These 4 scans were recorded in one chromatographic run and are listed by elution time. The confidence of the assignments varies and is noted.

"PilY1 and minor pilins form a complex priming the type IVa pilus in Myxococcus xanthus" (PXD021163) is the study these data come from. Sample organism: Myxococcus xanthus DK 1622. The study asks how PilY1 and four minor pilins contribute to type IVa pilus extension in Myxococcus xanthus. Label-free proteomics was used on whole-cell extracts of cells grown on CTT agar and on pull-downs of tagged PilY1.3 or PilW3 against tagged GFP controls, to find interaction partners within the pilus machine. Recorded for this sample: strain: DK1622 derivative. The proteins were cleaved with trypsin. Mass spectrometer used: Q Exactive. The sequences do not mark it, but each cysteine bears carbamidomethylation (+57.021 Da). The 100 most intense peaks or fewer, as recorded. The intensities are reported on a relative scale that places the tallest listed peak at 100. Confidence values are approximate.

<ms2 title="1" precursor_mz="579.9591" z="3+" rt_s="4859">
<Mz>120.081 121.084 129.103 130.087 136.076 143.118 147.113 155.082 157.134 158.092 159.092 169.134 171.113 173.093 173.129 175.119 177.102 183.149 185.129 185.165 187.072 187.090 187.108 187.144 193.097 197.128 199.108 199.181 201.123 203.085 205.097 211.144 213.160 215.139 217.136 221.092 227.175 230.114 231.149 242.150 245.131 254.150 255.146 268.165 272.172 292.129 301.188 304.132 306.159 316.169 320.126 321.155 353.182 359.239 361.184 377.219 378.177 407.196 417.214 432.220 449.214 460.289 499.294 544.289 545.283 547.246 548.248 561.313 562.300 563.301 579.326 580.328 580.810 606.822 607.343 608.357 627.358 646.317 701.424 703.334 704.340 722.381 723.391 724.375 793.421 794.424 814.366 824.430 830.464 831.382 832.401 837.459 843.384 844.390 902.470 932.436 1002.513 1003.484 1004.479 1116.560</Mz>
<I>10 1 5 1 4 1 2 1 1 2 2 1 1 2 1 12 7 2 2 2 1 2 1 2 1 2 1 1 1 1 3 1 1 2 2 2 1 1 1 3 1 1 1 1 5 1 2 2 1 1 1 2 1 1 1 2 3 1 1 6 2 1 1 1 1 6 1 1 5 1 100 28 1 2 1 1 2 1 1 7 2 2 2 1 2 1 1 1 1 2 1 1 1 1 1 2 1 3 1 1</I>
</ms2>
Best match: GFITAMLATQGVDAGER selected as M+1 (99%)
Calculated mass: 1735.8563 Da
From protein: NAD dependent epimerase/dehydratase family protein (MXAN_5850, Q1D036)
Peaks accounted for:
175.119 y1+
361.184 y3+
432.220 y4+
547.246 y5+
646.317 y6+
703.334 y7+
831.382 y8+
932.436 y9+
1003.484 y10+
1116.560 y11+
205.097 b2+
158.092 y1-NH3+
814.366 y8-NH3+
407.196 y8-H2O++
187.090 b2-H2O+
177.102 a2+
304.132 TAM internal
316.169 AML internal
417.214 ITAM internal
120.081 immonium F
121.084 immonium F 13C
548.248 y5+ 13C
704.340 y7+ 13C
1004.479 y10+ 13C

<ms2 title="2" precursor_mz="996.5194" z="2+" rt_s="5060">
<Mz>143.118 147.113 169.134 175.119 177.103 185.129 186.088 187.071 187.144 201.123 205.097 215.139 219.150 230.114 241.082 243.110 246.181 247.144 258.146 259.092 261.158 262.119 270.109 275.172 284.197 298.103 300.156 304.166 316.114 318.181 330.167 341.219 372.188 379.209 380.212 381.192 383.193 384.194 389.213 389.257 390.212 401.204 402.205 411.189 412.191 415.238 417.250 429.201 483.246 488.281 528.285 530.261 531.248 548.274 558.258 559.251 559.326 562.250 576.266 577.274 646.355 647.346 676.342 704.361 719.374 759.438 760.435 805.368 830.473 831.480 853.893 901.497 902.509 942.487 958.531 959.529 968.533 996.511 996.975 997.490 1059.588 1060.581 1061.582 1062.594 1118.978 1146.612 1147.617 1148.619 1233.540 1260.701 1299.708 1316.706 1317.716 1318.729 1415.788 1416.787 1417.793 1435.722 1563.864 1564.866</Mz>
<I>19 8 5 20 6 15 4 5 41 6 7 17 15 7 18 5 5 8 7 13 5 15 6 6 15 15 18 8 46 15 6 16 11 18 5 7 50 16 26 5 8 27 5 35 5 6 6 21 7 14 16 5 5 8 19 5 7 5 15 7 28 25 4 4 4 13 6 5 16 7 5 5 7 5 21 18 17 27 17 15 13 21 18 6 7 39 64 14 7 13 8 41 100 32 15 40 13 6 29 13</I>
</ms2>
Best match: unknown

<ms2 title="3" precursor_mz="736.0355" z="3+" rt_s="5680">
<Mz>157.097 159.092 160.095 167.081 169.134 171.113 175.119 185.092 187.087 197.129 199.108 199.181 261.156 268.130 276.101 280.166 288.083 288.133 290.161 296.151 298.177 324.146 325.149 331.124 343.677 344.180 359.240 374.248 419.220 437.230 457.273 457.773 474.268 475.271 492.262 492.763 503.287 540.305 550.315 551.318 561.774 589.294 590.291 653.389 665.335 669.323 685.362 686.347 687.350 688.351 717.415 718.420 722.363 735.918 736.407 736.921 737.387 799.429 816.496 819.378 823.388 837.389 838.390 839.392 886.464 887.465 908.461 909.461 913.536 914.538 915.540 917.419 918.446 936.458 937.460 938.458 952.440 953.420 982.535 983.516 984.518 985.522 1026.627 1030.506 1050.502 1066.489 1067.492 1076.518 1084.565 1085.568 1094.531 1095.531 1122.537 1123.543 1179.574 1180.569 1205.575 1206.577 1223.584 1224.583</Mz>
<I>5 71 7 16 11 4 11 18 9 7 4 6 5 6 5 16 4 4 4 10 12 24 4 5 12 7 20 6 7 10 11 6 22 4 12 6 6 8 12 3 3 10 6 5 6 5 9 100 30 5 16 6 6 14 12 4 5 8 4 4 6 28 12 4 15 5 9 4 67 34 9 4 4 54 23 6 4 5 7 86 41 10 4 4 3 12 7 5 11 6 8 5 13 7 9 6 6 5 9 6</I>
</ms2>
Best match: HWLIGDDVWTPSIPN[Deamidated]DALR (99%)
Calculated mass: 2205.0855 Da
Precursor error: -0.4 ppm
From protein: Matrix-associated zinc metalloprotease FibA (fibA, Q1CZD2)
Peaks accounted for:
175.119 y1+
359.240 y3+
474.268 y4+
589.294 y5+
686.347 y6+
343.677 y6++
799.429 y7+
886.464 y8+
983.516 y9+
492.262 y9++
1084.565 y10+
685.362 y12++
324.146 b2+
437.230 b3+
550.315 b4+
722.363 b6+
837.389 b7+
936.458 b8+
1122.537 b9+
561.774 b9++
1223.584 b10+
669.323 y6-NH3+
419.220 b3-H2O+
819.378 b7-H2O+
918.446 b8-H2O+
1205.575 b10-H2O+
296.151 a2+
908.461 a8+
157.097 PS-CO internal
167.081 PS-H2O internal
171.113 IG internal
185.092 PS internal
199.108 TP internal
280.166 PSI-H2O internal
288.083 GDD internal
288.133 WT internal
298.177 PSI internal
159.092 immonium W
160.095 immonium W 13C
325.149 b2+ 13C
344.180 y6++ 13C
475.271 y4+ 13C
492.763 y9++ 13C
551.318 b4+ 13C
687.350 y6+ 13C
688.351 y6+ 13C2
838.390 b7+ 13C
839.392 b7+ 13C2
887.465 y8+ 13C
909.461 a8+ 13C
937.460 b8+ 13C
938.458 b8+ 13C2
984.518 y9+ 13C
985.522 y9+ 13C2
1085.568 y10+ 13C
1123.543 b9+ 13C
1206.577 b10-H2O+ 13C
1224.583 b10+ 13C

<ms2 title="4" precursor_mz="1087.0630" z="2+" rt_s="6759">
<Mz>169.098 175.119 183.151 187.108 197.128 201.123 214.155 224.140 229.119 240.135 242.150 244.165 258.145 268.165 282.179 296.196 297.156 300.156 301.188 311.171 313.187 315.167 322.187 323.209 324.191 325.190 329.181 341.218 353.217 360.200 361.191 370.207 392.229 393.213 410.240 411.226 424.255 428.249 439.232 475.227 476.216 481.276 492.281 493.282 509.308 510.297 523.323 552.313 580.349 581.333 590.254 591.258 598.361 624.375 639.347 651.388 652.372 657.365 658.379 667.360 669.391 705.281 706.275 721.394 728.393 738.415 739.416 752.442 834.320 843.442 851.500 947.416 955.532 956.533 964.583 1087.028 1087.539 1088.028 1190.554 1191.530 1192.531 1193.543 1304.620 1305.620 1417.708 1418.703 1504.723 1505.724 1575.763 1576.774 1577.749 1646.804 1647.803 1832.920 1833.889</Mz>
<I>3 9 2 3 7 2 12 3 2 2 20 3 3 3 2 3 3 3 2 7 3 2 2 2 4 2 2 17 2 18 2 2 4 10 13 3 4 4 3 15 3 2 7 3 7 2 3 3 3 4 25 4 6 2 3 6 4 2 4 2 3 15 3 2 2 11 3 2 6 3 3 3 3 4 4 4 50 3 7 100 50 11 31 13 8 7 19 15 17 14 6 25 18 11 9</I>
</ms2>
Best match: QLVSVAASLIPFLEN[Deamidated]DDANR (99%)
Calculated mass: 2172.1063 Da
Precursor error: +2.4 ppm
From protein: DNA-directed RNA polymerase subunit beta (rpoB, Q1D7U3)
Peaks accounted for:
175.119 y1+
360.200 y3+
475.227 y4+
590.254 y5+
705.281 y6+
834.320 y7+
947.416 y8+
1191.530 y10+
1304.620 y11+
1417.708 y12+
1504.723 y13+
1575.763 y14+
1646.804 y15+
1832.920 y17+
242.150 b2+
341.218 b3+
428.249 b4+
598.361 b6+
669.391 b7+
224.140 b2-H2O+
323.209 b3-H2O+
324.191 b3-NH3+
410.240 b4-H2O+
411.226 b4-NH3+
509.308 b5-H2O+
510.297 b5-NH3+
580.349 b6-H2O+
581.333 b6-NH3+
651.388 b7-H2O+
652.372 b7-NH3+
738.415 b8-H2O+
851.500 b9-H2O+
964.583 b10-H2O+
214.155 a2+
169.098 VS-H2O internal
187.108 VS internal
201.123 SL internal
240.135 SVA-H2O internal
258.145 SVA internal
329.181 SVAA internal
591.258 y5+ 13C
739.416 b8-H2O+ 13C
1192.531 y10+ 13C
1193.543 y10+ 13C2
1305.620 y11+ 13C
1418.703 y12+ 13C
1505.724 y13+ 13C
1576.774 y14+ 13C
1647.803 y15+ 13C